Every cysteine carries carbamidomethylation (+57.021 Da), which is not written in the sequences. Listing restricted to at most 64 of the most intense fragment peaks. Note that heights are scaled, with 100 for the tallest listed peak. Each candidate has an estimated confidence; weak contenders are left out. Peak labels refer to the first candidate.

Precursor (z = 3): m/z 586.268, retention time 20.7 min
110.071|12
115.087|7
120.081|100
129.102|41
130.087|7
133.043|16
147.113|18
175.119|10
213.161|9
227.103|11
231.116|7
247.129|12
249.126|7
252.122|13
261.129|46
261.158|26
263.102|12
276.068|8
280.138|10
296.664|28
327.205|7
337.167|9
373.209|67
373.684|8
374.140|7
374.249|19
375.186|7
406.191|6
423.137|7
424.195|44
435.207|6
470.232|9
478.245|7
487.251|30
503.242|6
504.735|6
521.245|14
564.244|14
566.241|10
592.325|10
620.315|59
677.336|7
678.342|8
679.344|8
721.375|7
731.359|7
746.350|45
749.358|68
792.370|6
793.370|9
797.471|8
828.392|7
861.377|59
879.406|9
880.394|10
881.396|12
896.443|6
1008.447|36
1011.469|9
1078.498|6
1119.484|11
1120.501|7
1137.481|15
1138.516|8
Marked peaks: y1 +K = 147.113 | y3 +PE = 373.209 | y4 +N = 487.251 | y6 +CV = 746.350 | y6(2+) = 373.684 | y7 +D = 861.377 | y8 +F = 1008.447 | y8(2+) = 504.735 | y9 +E = 1137.481 | b3 +AAH = 280.138 | b4 +G = 337.167 | b5 +S = 424.195 | b6 +P = 521.245 | b6(2+) = 261.129 | b7 +V = 620.315 | b8 +E = 749.358 | b8(2+) = 375.186 | b9 +F = 896.443 | b10 +D = 1011.469 | y1-H2O = 129.102 | y1-NH3 = 130.087 | y4-NH3 = 470.232 | y9-H2O = 1119.484 | b5-H2O = 406.191 | b6-H2O = 503.242 | b6-H2O(2+) = 252.122 | b8-H2O = 731.359 | a2 = 115.087 | a7 = 592.325 | internal PE = 227.103 | internal FD = 263.102 | internal FDC = 423.137 | imm H = 110.071 | imm F = 120.081 | imm C(cam) = 133.043
Top candidate: AAHGSPVEFDCVNPEK [near certain]
Theoretical neutral mass: 1755.7886 Da
Matched intensity: 74%
Backbone bonds with an ion: 11 of 15
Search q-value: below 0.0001
Measured neutral mass: 1755.782 Da
Order not shown by the fragments: A1-H3, C11-V12, P14-E15

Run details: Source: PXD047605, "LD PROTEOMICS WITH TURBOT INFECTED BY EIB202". Species: Scophthalmus maximus. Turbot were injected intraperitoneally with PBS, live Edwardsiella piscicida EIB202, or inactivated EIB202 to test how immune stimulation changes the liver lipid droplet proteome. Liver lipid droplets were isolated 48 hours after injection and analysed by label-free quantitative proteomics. Enzyme: trypsin. Recorded with HCD fragmentation (instrument: Q Exactive HF).